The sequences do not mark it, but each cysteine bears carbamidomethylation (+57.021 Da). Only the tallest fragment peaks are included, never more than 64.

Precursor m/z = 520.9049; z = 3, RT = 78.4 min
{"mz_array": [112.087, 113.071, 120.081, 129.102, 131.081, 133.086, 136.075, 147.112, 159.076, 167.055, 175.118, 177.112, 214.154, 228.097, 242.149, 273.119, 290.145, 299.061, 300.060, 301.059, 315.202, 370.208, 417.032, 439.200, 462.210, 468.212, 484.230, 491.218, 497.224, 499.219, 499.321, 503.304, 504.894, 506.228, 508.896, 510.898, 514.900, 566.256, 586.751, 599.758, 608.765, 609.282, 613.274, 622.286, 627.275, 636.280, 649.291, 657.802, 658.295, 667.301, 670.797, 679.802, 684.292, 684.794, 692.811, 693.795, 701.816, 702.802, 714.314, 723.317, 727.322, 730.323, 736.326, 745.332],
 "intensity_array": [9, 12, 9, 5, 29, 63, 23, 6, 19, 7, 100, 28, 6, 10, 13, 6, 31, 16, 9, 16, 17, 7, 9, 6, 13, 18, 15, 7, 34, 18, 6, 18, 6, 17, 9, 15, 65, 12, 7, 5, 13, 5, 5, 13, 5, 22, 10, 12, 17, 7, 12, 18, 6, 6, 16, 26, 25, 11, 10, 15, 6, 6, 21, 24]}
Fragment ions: -
Interpretation: unknown
Precursor neutral mass: 1559.693 Da

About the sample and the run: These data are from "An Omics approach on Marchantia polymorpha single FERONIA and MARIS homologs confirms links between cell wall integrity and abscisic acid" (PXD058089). This sample is of Marchantia polymorpha origin. Conditions of this sample: run type: fraction series; material: thallus with rhizoids; pooled conditions: Tak-1, Tak-2, Mpfer-1, Mpmri-1; extract: strong cation exchange fractionation; fraction: SCX fraction 6. Proteins were proteolysed with trypsin. Instrument: Q Exactive Plus (fragmentation by HCD).